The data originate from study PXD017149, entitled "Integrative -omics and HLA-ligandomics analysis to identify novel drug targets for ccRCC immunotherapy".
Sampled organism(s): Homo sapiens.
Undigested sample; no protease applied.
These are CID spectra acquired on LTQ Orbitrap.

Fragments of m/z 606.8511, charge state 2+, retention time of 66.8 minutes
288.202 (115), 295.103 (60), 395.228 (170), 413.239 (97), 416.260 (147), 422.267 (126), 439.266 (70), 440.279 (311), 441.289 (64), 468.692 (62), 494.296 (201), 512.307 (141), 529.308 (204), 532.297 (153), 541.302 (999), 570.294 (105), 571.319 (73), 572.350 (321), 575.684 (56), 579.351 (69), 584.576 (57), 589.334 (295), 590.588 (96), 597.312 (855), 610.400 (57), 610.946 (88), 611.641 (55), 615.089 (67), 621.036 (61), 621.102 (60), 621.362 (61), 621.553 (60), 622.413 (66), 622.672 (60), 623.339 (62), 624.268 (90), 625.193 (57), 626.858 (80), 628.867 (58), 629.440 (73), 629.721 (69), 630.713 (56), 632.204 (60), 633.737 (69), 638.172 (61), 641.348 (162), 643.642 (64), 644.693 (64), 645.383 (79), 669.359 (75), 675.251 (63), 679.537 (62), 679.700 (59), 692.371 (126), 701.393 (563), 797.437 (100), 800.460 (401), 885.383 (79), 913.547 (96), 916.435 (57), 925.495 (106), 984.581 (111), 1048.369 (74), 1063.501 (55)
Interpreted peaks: y2 (288.202), b4-H2O (395.228), b4 (413.239), y3 (416.260), b5-H2O (494.296), b5 (512.307), b10-H2O++ (532.297), b10++ (541.302), y5 (572.350), b6-H2O (623.339), b6 (641.348), y6 (701.393), b8 (797.437), y7 (800.460), y8 (913.547), b9 (925.495), y9 (984.581)
Candidate sequences:
- EVALVEGVQRL 0.99
Formula: C53H93N15O17; Calculated mass: 1211.6874 Da; Precursor error: +0.2 ppm; Matched intensity: 46%; Protein match: Phospholipid-transporting ATPase IH (ATP11A, P98196); Protein positions: 511-521; Order not fixed by the main ion series: E1-V2, G7-V8